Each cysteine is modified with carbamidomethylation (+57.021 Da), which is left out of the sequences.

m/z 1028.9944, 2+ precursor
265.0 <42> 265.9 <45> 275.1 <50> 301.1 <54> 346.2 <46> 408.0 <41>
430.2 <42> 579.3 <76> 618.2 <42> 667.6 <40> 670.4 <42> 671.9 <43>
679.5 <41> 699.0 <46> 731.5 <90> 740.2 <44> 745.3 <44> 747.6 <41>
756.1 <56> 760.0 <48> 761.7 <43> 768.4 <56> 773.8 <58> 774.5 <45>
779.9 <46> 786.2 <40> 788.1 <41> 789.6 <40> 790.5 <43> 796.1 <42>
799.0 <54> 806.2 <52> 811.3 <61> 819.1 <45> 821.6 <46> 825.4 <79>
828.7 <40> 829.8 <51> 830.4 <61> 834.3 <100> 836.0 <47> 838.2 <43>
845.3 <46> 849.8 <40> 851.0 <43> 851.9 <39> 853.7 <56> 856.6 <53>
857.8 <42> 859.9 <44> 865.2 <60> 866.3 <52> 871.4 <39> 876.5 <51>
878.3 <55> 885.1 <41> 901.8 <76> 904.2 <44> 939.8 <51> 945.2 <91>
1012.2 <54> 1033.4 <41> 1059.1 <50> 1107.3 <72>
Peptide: YEN[+0.9840]GKYDIKDVGVDNAGAK (95%)
Mods: deamidation on N3 | Calculated monoisotopic mass: 2055.9749 Da | Precursor error: -0.3 ppm | Explained intensity: 16% | Bond coverage: 8 of 18 | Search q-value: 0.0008 | Protein match: Maltose/maltodextrin-binding periplasmic protein (malE, P0AEX9) | Protein positions: 197-215 | Order not fixed by the main ion series: Y1-N3, G4-Y6, I8-K9, G12-N15, G17-K19
What each peak is: 275.1 = y3, 346.2 = y4, 731.5 = y8, 830.4 = y9, 945.2 = y10, 408.0 = b3, 756.1 = b6, 871.4 = b7, 265.0 = a2

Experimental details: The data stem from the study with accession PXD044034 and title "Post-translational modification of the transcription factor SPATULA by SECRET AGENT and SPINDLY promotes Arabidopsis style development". The origin of the sample is Arabidopsis thaliana. Experimental condition: material: inflorescence. The digesting enzyme was trypsin. Tandem mass spectra were obtained on Orbitrap Fusion by means of HCD fragmentation. Fragment m/z values are accurate only to about 0.5.